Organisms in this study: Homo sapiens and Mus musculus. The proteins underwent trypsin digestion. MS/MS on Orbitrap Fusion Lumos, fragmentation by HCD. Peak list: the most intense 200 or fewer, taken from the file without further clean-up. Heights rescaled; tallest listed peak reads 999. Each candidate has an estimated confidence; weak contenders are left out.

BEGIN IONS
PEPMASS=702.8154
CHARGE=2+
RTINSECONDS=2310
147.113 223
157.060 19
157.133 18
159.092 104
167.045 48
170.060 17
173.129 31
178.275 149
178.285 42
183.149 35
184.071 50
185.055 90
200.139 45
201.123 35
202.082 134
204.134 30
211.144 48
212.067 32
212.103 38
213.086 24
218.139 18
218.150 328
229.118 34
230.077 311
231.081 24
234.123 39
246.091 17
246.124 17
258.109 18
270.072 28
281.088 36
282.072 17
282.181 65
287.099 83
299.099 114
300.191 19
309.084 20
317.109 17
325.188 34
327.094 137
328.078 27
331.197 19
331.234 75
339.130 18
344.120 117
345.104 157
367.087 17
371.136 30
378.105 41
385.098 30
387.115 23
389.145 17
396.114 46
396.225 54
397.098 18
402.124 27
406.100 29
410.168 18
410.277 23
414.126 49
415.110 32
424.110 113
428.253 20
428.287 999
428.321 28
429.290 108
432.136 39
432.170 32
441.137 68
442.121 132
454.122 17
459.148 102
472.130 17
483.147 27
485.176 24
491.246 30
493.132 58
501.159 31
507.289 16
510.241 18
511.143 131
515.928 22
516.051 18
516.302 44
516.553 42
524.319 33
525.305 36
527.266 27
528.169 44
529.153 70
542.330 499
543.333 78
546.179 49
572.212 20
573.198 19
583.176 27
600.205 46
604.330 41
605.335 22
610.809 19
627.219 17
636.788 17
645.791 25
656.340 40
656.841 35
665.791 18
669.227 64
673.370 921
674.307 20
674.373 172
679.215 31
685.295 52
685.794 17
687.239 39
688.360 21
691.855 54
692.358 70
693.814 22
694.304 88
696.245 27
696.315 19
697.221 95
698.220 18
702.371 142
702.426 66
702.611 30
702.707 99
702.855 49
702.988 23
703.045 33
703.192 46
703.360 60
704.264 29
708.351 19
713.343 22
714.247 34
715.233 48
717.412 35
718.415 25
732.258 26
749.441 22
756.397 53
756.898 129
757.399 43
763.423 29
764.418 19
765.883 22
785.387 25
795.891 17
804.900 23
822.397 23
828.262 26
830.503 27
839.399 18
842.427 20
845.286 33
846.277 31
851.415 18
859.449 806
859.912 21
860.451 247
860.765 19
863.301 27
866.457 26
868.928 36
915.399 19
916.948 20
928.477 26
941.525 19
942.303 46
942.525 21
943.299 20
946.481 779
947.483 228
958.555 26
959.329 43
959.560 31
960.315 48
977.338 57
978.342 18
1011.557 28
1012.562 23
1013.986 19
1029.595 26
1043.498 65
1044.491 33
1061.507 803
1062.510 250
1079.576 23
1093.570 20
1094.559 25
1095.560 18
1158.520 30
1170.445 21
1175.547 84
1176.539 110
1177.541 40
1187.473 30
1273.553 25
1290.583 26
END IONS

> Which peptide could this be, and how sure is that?
GGN[Deamidated]NDSWMNPLAK (0.85)

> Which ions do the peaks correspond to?
147.113 y1 | 218.150 y2 | 331.234 y3 | 428.287 y4 | 542.330 y5 | 673.370 y6 | 859.449 y7 | 946.481 y8 | 1061.507 y9 | 1175.547 y10 | 1290.583 y11 | 645.791 y11++ | 674.307 y12++ | 230.077 b3 | 344.120 b4 | 459.148 b5 | 546.179 b6 | 732.258 b7 | 863.301 b8 | 977.338 b9 | 1187.473 b11 | 200.139 y2-H2O | 201.123 y2-NH3 | 410.277 y4-H2O | 525.305 y5-NH3 | 656.340 y6-NH3 | 842.427 y7-NH3 | 928.477 y8-H2O | 1043.498 y9-H2O | 1158.520 y10-NH3 | 1273.553 y11-NH3 | 636.788 y11-H2O++ | 665.791 y12-NH3++ | 212.067 b3-H2O | 327.094 b4-NH3 | 441.137 b5-H2O | 442.121 b5-NH3 | 528.169 b6-H2O | 529.153 b6-NH3 | 714.247 b7-H2O | 715.233 b7-NH3 | 845.286 b8-H2O | 846.277 b8-NH3 | 959.329 b9-H2O | 960.315 b9-NH3 | 1170.445 b11-NH3 | 202.082 a3 | 704.264 a7 | 693.814 p-H2O++ | 694.304 p-NH3++ | 183.149 internal PL-CO | 211.144 internal PL | 212.103 internal NP | 246.091 internal MN | 282.181 internal PLA | 287.099 internal GN[Deamidated]N | 299.099 internal NDS-H2O | 317.109 internal NDS | 325.188 internal NPL | 345.104 internal N[Deamidated]ND | 371.136 internal DSW-H2O | 389.145 internal DSW | 396.225 internal NPLA | 402.124 internal GN[Deamidated]ND | 432.136 internal N[Deamidated]NDS | 432.170 internal WMN | 159.092 imm. W | 231.081 b3 13C | 429.290 y4 13C | 543.333 y5 13C | 674.373 y6 13C | 860.451 y7 13C | 947.483 y8 13C | 978.342 b9 13C | 1062.510 y9 13C

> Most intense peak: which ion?
m/z 428.287 is due to y4, that is, the last 4 residues (PLAK), charge 1+.

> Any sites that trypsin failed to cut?
Zero.

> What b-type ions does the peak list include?
b3, b4, b5, b6, b7, b8, b9 and b11.